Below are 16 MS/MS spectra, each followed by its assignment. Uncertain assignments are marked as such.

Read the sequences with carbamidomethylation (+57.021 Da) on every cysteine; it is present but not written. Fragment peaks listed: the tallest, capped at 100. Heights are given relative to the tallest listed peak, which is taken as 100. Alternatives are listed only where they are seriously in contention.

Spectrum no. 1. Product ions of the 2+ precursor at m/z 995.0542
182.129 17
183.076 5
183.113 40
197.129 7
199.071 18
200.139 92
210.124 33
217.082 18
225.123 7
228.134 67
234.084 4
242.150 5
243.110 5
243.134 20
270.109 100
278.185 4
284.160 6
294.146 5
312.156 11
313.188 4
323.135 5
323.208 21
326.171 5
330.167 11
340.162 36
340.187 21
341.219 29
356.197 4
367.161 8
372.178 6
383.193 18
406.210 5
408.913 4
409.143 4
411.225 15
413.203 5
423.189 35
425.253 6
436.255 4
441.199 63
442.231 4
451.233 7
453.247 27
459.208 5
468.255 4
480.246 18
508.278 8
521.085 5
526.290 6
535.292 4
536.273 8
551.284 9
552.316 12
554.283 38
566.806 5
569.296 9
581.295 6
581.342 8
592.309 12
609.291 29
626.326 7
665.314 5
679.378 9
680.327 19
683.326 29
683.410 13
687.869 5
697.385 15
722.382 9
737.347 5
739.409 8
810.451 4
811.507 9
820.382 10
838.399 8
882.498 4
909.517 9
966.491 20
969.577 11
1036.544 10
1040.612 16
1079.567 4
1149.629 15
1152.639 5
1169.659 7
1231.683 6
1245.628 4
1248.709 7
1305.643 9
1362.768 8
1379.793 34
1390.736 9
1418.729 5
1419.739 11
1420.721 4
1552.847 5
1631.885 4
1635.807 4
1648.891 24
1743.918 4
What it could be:
1) QVLPGDPLEAGTKPNQIVL - 90%
Mods: none; Calculated mass: 1988.0942 Da; Explained intensity: 49%; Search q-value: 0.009
Ions assigned:
200.14,a2
210.12,b2-H2O
228.13,b2
270.11,int. PGD
323.21,b3-H2O
326.17,int. DPL
340.16,int. PNQ
340.19,int. PLE
341.22,b3
367.16,int. PGDP
383.19,int. LPGD
411.23,int. PLEA
453.25,int. PNQI
468.26,int. KPNQ
480.25,int. PGDPL
552.32,int. PNQIV
569.30,int. PLEAGT
592.31,b6-H2O
609.29,int. PGDPLE
683.41,y6
811.51,y7
969.58,y9
1040.61,y10
1169.66,y11
1362.77,y13-NH3
1379.79,y13
1648.89,y16

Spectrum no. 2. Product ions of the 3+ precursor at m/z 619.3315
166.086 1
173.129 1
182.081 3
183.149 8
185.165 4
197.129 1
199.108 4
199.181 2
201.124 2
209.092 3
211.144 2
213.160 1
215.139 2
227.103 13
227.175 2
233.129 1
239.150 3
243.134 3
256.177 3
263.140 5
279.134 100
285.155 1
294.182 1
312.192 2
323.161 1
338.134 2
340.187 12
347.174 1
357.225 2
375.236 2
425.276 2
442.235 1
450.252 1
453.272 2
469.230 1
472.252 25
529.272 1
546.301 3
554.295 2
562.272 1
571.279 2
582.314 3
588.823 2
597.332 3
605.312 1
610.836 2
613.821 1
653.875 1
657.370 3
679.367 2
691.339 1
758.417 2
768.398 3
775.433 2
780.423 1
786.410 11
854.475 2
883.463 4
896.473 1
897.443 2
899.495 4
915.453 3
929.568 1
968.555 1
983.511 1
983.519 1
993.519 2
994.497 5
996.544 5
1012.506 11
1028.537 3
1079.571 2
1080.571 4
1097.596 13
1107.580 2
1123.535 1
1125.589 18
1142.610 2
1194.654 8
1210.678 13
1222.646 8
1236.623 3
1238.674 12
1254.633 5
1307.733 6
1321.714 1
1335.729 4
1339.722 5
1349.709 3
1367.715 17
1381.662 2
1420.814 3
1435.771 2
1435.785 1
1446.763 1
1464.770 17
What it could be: unknown

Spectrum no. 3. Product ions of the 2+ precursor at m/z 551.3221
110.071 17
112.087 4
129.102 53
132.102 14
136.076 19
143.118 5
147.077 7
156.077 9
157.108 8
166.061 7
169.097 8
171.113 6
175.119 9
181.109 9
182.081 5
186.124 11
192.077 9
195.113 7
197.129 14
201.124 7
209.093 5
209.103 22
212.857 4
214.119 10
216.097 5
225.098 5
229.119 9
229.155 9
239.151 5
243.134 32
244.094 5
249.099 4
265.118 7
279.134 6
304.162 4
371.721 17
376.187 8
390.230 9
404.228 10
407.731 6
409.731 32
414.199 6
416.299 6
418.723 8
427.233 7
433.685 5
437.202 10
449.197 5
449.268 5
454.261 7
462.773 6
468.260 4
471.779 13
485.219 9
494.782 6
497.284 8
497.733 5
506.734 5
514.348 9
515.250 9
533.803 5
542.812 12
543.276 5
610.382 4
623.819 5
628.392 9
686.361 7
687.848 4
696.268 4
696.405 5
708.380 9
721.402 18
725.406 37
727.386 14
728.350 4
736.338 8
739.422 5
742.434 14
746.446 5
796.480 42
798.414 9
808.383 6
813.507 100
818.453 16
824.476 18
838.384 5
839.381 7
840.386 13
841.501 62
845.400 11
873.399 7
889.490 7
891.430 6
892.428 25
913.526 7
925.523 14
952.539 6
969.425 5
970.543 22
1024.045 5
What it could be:
1) RKTKNNVEL - 85%
Mods: none; Calculated mass: 1100.6302 Da; Explained intensity: 32%; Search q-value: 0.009
Ions assigned:
112.09,immonium R-NH3
132.10,y1
243.13,y2-H2O
371.72,b6^2
514.35,b4
542.81,parent-NH3^2
610.38,b5-H2O
628.39,b5
725.41,b6-NH3
742.43,b6
813.51,a7
824.48,b7-NH3
841.50,b7
952.54,b8-H2O
970.54,b8

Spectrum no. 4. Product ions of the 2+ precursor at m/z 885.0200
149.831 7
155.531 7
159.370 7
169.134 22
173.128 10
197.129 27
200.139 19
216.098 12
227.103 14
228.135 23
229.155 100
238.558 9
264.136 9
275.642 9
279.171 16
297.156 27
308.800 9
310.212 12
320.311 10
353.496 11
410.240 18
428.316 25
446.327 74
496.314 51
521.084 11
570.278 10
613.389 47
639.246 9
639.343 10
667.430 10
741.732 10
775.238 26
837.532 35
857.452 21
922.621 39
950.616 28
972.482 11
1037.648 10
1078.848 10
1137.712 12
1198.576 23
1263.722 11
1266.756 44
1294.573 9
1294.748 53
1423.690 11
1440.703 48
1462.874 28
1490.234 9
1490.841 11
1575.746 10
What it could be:
1) LRGQVIGLISQEPVLF - 90%
Mods: none; Calculated mass: 1768.0247 Da; Explained intensity: 22%; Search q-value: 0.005
Ions assigned:
279.17,y2
667.43,b6
837.53,b8
922.62,a9
950.62,b9
1037.65,b10
1266.76,a12
1294.75,b12

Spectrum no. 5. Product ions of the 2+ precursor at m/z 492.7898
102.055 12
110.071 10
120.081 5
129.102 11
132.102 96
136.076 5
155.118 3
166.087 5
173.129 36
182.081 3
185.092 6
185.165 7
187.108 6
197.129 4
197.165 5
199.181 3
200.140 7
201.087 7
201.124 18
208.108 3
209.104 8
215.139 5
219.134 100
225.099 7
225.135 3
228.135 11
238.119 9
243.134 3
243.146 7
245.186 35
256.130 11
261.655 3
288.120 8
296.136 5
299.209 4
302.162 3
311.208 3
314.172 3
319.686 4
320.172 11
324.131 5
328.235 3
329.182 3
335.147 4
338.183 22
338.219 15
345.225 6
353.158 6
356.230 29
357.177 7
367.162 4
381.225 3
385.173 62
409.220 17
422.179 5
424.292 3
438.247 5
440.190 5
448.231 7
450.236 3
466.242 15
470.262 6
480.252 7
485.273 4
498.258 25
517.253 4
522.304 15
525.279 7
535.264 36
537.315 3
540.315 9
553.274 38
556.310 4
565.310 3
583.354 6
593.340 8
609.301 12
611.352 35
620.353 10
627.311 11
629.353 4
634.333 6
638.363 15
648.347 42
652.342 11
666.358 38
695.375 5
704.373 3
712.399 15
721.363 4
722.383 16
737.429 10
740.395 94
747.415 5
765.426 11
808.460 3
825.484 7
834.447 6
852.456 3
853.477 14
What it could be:
1) KNLPSAELL - 95%
Mods: none; Calculated mass: 983.5651 Da; Explained intensity: 42%; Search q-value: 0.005
Ions assigned:
102.06,immonium E
132.10,y1
225.14,b2-H2O
238.12,int. PSA-H2O
243.15,b2
245.19,y2
256.13,int. PSA
261.66,b5-H2O^2
288.12,int. SAE
314.17,int. AEL
328.24,a3
338.22,b3-H2O
356.23,b3
385.17,int. PSAE
498.26,int. PSAEL
522.30,b5-H2O
540.32,b5
583.35,a6
593.34,b6-H2O
611.35,b6
629.35,y6
712.40,a7
722.38,b7-H2O
740.40,b7
825.48,a8
853.48,b8

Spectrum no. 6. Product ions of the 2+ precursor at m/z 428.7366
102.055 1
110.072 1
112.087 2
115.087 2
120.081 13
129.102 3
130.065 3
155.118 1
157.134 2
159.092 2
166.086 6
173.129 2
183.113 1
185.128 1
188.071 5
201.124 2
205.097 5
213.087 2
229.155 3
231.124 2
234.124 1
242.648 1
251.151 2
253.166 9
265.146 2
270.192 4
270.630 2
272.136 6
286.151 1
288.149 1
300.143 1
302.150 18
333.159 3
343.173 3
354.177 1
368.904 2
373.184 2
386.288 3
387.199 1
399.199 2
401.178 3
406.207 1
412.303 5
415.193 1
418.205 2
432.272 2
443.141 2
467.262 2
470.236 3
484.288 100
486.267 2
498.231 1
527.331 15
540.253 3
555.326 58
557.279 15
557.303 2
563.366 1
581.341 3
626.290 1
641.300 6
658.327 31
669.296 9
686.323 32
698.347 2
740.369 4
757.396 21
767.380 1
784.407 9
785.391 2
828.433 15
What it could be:
1) IRVDAPW - 80%
Ions assigned:
112.09,immonium R-NH3
159.09,immonium W
205.10,y1
242.65,b4^2
253.17,b2-NH3
270.19,b2
302.15,y2
373.18,y3
467.26,b4-NH3
484.29,b4
527.33,a5
555.33,b5

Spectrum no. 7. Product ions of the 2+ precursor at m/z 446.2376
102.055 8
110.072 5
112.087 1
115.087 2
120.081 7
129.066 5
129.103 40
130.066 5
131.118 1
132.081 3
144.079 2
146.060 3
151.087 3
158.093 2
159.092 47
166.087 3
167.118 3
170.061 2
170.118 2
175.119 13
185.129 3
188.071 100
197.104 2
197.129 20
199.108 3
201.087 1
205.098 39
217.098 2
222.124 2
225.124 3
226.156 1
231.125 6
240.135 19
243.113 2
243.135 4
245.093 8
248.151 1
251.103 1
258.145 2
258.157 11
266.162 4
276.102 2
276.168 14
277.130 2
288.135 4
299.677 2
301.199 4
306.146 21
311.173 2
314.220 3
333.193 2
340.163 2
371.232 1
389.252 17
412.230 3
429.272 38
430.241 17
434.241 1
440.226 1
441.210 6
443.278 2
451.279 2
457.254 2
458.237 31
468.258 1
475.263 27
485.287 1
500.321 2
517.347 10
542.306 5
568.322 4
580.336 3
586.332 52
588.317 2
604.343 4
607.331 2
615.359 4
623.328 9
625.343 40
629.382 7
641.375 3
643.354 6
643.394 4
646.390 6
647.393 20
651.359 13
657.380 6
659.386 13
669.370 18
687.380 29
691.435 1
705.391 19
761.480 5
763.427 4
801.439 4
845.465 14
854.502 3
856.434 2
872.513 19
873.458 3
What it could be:
1) TRAEKTW - 70%
Ions assigned:
102.06,immonium E
112.09,immonium R-NH3
159.09,immonium W
205.10,y1
258.16,b2
288.14,y2-H2O
301.20,a3
306.15,y2
430.24,a4
434.24,y3
440.23,b4-H2O
441.21,b4-NH3
458.24,b4
485.29,int. RAEK
568.32,b5-H2O
586.33,b5
659.39,a6
669.37,b6-H2O
687.38,b6

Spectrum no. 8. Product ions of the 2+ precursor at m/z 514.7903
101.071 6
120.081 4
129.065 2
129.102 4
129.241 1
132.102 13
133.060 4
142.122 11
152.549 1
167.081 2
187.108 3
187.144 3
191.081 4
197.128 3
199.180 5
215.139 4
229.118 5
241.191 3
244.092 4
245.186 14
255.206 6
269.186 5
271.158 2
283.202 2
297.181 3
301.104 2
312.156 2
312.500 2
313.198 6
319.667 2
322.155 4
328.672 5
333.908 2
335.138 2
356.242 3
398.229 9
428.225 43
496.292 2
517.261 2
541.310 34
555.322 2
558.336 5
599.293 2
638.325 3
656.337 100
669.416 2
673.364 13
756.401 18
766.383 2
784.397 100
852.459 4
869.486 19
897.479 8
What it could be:
1) RGVDLDQLL - 95%
Mods: none; Calculated mass: 1027.5662 Da; Explained intensity: 75%; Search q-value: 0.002
Ions assigned:
101.07,immonium Q
132.10,y1
229.12,int. DL
244.09,int. DQ
245.19,y2
271.16,b5^2
313.20,b3
319.67,b6-H2O^2
328.67,b6^2
428.23,b4
541.31,b5
638.33,b6-H2O
656.34,b6
756.40,a7
766.38,b7-H2O
784.40,b7
869.49,a8
897.48,b8

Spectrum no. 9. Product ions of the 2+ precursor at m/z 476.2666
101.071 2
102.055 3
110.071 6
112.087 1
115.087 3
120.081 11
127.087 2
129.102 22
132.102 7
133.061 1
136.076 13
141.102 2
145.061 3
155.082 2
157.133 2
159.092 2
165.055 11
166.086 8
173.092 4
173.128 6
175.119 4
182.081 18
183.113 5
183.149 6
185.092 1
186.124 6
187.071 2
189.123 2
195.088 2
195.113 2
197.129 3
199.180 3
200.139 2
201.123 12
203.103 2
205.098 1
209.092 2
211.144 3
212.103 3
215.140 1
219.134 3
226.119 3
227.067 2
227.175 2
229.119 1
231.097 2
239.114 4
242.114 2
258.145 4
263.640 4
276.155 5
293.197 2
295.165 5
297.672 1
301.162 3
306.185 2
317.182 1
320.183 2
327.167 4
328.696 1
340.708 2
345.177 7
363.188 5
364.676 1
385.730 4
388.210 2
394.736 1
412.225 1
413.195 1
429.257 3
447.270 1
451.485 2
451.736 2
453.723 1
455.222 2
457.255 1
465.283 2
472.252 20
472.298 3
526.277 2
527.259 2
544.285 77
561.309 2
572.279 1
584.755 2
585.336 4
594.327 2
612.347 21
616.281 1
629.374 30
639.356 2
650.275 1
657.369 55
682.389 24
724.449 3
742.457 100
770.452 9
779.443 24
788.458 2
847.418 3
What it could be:
1) SGRKDILY - 90%
Mods: none; Calculated mass: 950.5185 Da; Explained intensity: 50%
Ions assigned:
112.09,immonium R-NH3
136.08,immonium Y
145.06,b2
182.08,y1
263.64,b5-H2O^2
295.17,y2
301.16,b3
317.18,y5-H2O^2
320.18,b6-H2O^2
385.73,b7^2
429.26,b4
457.26,int. GRKD
526.28,b5-H2O
527.26,b5-NH3
544.29,b5
629.37,a6
639.36,b6-H2O
657.37,b6
742.46,a7
770.45,b7

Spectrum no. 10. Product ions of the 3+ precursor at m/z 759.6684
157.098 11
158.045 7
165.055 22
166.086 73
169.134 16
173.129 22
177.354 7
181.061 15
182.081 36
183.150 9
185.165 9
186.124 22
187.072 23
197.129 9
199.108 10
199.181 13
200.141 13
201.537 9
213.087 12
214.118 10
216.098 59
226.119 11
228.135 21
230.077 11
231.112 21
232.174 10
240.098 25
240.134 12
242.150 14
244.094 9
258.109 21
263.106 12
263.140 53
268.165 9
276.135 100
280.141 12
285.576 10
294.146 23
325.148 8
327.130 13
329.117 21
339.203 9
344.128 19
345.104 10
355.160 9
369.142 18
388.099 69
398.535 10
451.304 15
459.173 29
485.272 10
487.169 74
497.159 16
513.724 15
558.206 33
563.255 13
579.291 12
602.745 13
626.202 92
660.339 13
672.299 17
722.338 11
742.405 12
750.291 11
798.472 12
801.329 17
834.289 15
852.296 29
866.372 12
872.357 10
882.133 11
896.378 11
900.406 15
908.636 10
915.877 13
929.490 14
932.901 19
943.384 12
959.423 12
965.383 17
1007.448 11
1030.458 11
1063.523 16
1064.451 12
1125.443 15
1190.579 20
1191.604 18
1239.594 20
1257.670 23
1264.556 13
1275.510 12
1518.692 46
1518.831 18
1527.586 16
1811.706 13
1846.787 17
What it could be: no confident match

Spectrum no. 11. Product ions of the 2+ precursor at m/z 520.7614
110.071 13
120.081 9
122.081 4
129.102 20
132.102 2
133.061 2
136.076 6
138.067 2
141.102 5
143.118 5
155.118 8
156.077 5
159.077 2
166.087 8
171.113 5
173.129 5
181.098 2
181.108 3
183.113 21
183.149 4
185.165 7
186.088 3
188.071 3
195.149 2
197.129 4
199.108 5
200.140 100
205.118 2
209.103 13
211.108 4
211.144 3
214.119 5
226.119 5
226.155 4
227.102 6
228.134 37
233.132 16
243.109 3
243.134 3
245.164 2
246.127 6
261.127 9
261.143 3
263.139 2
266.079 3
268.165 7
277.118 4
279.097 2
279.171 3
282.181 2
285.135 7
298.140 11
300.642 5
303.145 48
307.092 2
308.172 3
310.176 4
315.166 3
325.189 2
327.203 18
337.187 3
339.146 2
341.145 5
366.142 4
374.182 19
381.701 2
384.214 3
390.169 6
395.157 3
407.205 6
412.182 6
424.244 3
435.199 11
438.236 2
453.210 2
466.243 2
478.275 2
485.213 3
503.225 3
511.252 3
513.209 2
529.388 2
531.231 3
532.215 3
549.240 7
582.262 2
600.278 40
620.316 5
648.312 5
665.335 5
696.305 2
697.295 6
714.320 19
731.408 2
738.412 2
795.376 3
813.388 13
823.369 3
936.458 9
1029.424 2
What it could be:
1) NLVNPEAHF - 99%
Mods: none; Calculated mass: 1039.5087 Da; Explained intensity: 59%; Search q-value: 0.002
Ions assigned:
110.07,immonium H
120.08,immonium F
166.09,y1
181.11,int. AH-CO
199.11,int. PE-CO
200.14,a2
209.10,int. AH
211.11,b2-NH3
214.12,int. VN
227.10,int. PE
228.13,b2
243.11,y4-H2O^2
285.14,y2-H2O
298.14,int. PEA
300.64,y5^2
303.15,y2
310.18,b3-NH3
327.20,b3
341.15,int. NPE
374.18,y3
412.18,int. NPEA
435.20,int. PEAH
485.21,y4-H2O
503.23,y4
582.26,y5-H2O
600.28,y5
696.31,y6-H2O
697.30,y6-NH3
714.32,y6
795.38,y7-H2O
813.39,y7

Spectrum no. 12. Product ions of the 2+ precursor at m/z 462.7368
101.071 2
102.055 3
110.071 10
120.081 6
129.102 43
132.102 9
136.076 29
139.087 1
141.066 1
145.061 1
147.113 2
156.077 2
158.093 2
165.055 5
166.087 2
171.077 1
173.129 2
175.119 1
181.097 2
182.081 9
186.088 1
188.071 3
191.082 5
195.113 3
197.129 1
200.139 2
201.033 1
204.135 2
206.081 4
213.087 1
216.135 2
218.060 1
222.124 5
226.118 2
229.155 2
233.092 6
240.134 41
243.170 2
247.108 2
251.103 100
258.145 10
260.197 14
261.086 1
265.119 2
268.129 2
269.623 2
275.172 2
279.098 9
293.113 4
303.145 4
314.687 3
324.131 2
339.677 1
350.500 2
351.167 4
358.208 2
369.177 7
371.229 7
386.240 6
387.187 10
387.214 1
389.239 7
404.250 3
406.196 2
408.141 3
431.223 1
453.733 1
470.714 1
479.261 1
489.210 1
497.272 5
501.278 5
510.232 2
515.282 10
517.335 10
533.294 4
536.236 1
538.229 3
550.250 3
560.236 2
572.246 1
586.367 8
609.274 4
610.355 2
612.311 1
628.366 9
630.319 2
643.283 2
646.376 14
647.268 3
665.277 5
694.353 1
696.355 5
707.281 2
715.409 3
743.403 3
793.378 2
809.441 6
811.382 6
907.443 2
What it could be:
1) DYEKEKL - 90%
Mods: none; Calculated mass: 923.4600 Da; Explained intensity: 58%
Ions assigned:
102.06,immonium E
132.10,y1
136.08,immonium Y
240.13,int. EK-H2O
243.17,y2-NH3
251.10,a2
258.15,int. EK
260.20,y2
261.09,b2-H2O
265.12,int. YE-CO
279.10,b2
293.11,int. YE
314.69,y5-H2O^2
369.18,int. EKE-H2O
371.23,y3-H2O
386.24,int. KEK
387.19,int. EKE
389.24,y3
408.14,b3
453.73,parent-H2O^2
515.28,int. EKEK
517.34,y4
536.24,b4
550.25,int. YEKE
628.37,y5-H2O
646.38,y5
647.27,b5-H2O
665.28,b5
793.38,b6
809.44,y6

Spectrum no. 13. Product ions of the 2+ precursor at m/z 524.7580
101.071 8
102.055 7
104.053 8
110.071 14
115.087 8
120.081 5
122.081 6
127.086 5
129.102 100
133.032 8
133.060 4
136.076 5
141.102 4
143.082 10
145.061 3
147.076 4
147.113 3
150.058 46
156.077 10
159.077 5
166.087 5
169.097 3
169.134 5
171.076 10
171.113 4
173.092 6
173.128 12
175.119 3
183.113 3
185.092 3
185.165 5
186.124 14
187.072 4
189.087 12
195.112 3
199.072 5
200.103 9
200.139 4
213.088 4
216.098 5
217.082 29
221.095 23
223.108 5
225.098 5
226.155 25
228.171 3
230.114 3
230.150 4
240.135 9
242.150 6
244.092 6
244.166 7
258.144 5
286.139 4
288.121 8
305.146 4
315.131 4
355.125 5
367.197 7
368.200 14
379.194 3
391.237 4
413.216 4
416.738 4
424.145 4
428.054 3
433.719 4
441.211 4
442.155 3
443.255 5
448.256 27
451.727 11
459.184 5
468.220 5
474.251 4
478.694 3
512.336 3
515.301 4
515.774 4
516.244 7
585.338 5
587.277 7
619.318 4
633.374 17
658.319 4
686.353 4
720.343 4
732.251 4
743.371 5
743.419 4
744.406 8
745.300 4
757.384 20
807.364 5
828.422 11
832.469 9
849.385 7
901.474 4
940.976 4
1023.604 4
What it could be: no peptide assigned

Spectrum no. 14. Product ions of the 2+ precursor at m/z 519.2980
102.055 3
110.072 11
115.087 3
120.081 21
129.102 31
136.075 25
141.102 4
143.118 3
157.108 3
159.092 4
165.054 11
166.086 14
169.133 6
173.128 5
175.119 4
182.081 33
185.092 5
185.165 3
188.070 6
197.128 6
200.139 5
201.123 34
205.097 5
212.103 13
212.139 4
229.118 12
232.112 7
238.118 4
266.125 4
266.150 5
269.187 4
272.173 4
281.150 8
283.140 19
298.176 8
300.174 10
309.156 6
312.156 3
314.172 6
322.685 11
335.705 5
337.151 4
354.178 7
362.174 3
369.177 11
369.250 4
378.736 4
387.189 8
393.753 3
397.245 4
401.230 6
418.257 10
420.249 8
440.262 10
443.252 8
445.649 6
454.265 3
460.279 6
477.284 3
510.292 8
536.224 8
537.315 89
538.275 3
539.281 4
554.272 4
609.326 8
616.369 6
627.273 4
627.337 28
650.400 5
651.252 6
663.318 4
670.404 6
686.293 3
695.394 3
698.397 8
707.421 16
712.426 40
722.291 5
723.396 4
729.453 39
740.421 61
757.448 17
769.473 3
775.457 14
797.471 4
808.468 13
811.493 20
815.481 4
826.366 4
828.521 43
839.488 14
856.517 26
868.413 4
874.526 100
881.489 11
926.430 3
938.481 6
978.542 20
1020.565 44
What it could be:
1) RFRPSLVY - 90%
Mods: none; Calculated mass: 1036.5818 Da; Explained intensity: 33%; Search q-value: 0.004
Ions assigned:
120.08,immonium F
136.08,immonium Y
182.08,y1
281.15,y2
298.18,int. PSL
314.17,b5-NH3^2
322.69,b5^2
397.25,int. PSLV
401.23,int. FRP
420.25,b7-NH3^2
443.25,b3-NH3
460.28,b3
510.29,parent-H2O^2
627.34,b5-NH3
729.45,a6
740.42,b6-NH3
757.45,b6
828.52,a7
839.49,b7-NH3
856.52,b7
881.49,y7

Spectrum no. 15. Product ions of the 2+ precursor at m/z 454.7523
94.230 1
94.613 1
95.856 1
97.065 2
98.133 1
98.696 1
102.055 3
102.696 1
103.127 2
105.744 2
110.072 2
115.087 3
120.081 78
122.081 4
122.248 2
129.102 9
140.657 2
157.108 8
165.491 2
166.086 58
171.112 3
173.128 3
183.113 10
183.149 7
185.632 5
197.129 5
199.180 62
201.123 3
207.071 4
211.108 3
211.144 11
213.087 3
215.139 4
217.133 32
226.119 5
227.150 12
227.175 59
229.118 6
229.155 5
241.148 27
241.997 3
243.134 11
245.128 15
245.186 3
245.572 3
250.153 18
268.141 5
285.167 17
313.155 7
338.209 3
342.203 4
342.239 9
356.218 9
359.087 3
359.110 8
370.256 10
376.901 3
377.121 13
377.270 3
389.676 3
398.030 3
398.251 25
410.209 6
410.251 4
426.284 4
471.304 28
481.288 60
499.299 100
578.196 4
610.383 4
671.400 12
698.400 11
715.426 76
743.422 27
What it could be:
1) RQLTPFF - 90%
Mods: none; Calculated mass: 907.4916 Da; Explained intensity: 62%; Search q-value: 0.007
Ions assigned:
120.08,immonium F
166.09,y1
197.13,int. LT-H2O
215.14,int. LT
217.13,int. PF-CO
241.15,b4-H2O^2
245.13,int. PF
250.15,b4^2
268.14,b2-NH3
285.17,b2
313.16,y2
370.26,a3
398.25,b3
410.21,y3
471.30,a4
481.29,b4-H2O
499.30,b4
715.43,a6
743.42,b6

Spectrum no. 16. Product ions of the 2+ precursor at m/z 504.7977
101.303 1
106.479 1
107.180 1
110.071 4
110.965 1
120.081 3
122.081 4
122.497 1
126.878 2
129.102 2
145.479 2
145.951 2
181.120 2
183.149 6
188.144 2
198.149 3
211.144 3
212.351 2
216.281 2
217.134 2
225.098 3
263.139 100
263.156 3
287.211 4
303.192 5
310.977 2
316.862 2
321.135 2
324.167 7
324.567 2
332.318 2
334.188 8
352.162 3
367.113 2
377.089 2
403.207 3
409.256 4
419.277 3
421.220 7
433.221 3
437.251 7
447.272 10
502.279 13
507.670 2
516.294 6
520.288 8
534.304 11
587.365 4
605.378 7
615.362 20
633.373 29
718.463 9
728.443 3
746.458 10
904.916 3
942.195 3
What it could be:
1) LPVHSVLPF - 90%
Mods: none; Calculated mass: 1007.5804 Da; Explained intensity: 73%; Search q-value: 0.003
Ions assigned:
110.07,immonium H
120.08,immonium F
183.15,a2
211.14,b2
225.10,int. HS
263.14,y2
324.17,int. VHS
334.19,int. PVH
419.28,a4
421.22,int. PVHS
437.25,int. HSVL
447.27,b4
516.29,b5-H2O
520.29,int. PVHSV
534.30,b5
605.38,a6
615.36,b6-H2O
633.37,b6
718.46,a7
728.44,b7-H2O
746.46,b7

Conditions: This one is from Caenorhabditis elegans. Digestion: chymotrypsin.